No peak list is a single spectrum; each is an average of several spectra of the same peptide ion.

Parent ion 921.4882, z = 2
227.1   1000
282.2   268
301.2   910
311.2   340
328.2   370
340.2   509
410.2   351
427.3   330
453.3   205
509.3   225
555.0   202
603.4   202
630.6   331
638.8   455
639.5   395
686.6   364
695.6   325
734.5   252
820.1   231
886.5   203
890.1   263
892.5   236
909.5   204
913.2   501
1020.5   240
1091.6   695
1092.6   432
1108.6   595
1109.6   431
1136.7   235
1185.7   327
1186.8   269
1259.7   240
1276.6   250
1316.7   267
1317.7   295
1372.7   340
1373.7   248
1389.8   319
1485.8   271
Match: QAQVVMHDQAPALIIAH (99%)
Mods: none | Elemental formula: C81H132N24O23S | Explained intensity: 64% | Backbone bonds with an ion: 11 of 16 | Taxon: Escherichia coli
Annotated peaks: y2 227.1; y3 340.2; y4 453.3; y7 734.5; y11 1185.7; y12 1316.7; b3 328.2; b4 427.3; b8 909.5; b10 1108.6; b10^2+ 555.0; b11^2+ 603.4; b12 1276.6; b12^2+ 638.8; b13 1389.8; b13^2+ 695.6; b3-17 311.2; b4-17 410.2; b5-17 509.3; b8-17 892.5; b9-17 1020.5; b12-17 1259.7; b13-17 1372.7; b14-17 1485.8; b10 13C 1109.6; y11 13C 1186.8; b13-17 13C 1373.7

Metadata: The sample derives from Escherichia coli. Fragmentation by HCD. The fragment scans are low resolution (about ±0.5 m/z).